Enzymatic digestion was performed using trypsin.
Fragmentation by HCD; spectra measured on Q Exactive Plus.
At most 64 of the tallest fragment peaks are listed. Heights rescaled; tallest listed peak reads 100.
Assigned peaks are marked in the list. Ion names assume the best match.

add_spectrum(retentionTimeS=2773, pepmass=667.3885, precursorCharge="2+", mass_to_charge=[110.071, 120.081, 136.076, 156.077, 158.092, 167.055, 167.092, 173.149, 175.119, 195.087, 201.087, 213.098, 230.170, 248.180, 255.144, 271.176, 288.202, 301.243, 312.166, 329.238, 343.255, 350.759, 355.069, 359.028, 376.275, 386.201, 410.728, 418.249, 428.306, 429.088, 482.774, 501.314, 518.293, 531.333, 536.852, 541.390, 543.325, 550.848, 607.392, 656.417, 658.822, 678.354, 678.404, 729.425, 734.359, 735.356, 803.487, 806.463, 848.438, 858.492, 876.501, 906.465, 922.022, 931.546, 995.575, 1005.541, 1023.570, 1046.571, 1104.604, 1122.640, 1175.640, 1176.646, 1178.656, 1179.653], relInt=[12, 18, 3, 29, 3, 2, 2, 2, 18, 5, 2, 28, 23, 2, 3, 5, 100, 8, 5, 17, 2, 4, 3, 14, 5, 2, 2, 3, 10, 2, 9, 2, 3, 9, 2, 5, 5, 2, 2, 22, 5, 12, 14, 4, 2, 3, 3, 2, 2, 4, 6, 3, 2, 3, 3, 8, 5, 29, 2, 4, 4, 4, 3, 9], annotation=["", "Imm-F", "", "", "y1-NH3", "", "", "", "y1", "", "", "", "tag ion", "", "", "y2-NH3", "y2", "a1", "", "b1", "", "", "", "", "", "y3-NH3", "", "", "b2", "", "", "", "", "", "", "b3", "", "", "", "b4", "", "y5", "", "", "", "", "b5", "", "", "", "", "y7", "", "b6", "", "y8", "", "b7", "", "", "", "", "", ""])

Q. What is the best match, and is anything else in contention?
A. {"[TMT6plex]-VVLDFQDIR": "99%"}

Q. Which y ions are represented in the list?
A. y1, y2, y5, y7 and y8.